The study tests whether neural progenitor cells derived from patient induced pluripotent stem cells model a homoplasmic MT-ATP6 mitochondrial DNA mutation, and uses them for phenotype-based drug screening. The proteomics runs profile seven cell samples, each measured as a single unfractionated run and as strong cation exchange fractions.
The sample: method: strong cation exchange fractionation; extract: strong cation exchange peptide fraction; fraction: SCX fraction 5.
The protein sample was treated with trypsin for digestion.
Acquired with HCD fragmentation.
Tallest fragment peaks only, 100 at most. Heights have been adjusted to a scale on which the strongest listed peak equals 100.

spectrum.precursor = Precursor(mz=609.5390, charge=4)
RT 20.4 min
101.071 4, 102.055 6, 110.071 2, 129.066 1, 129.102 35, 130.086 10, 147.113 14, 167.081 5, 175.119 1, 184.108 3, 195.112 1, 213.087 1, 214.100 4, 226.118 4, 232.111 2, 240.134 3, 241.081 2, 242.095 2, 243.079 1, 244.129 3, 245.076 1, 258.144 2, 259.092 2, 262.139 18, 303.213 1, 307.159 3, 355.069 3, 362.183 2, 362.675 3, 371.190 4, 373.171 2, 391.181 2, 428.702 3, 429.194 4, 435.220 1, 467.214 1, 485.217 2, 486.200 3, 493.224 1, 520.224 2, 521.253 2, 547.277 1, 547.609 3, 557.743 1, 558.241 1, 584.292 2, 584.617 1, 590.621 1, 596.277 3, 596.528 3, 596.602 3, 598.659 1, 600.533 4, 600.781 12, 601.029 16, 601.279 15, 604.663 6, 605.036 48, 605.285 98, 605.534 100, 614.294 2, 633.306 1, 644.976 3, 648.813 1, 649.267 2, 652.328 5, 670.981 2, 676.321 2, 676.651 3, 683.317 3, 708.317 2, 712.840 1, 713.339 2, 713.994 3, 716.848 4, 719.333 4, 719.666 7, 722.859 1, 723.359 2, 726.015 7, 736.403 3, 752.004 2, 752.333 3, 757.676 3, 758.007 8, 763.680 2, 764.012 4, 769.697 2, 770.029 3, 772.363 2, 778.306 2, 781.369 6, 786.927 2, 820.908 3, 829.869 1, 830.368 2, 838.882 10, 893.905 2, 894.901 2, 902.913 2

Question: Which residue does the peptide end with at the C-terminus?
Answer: It is lysine (K).

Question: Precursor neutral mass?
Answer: Take the m/z, subtract 1.00728, multiply what remains by 4, and you get 2434.127 Da.

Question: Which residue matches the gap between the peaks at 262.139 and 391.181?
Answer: The spacing comes out at 129.042. That corresponds to glutamate (E), residue mass 129.043.

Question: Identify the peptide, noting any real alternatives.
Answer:
1. QMKDKQDEEQRLKEEEEDK (99%)

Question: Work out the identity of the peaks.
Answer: [(147.113, "y_1"), (262.139, "y_2"), (391.181, "y_3"), (520.224, "y_4"), (649.267, "y_5"), (778.306, "y_6"), (652.328, "y_10²⁺"), (435.220, "y_10³⁺"), (716.848, "y_11²⁺"), (781.369, "y_12²⁺"), (521.253, "y_12³⁺"), (838.882, "y_13²⁺"), (902.913, "y_14²⁺"), (644.976, "y_15³⁺"), (683.317, "y_16³⁺"), (726.015, "y_17³⁺"), (769.697, "y_18³⁺"), (763.680, "b_18³⁺"), (129.102, "y_1-H2O"), (130.086, "y_1-NH3"), (244.129, "y_2-H2O"), (373.171, "y_3-H2O"), (772.363, "y_12-H2O²⁺"), (830.368, "y_13-NH3²⁺"), (893.905, "y_14-H2O²⁺"), (242.095, "b_2-H2O"), (243.079, "b_2-NH3"), (485.217, "b_4-H2O"), (486.200, "b_4-NH3"), (614.294, "b_5-NH3"), (307.159, "b_5-H2O²⁺"), (371.190, "b_6-H2O²⁺"), (428.702, "b_7-H2O²⁺"), (429.194, "b_7-NH3²⁺"), (493.224, "b_8-H2O²⁺"), (557.743, "b_9-H2O²⁺"), (558.241, "b_9-NH3²⁺"), (820.908, "b_13-NH3²⁺"), (101.071, "a_1"), (232.111, "a_2"), (605.036, "prec-H2O⁴⁺"), (605.285, "prec-NH3⁴⁺"), (240.134, "internal KE-H2O"), (241.081, "internal EE-H2O"), (245.076, "internal DE"), (258.144, "internal KE"), (259.092, "internal EE"), (102.055, "imm(E)"), (605.534, "prec-NH3⁴⁺+i"), (764.012, "b_18³⁺+i"), (770.029, "y_18³⁺+i")]

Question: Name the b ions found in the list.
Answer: b18.

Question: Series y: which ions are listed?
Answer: y1, y2, y3, y4, y5, y6, y10, y11, y12, y13, y14, y15, y16, y17 and y18.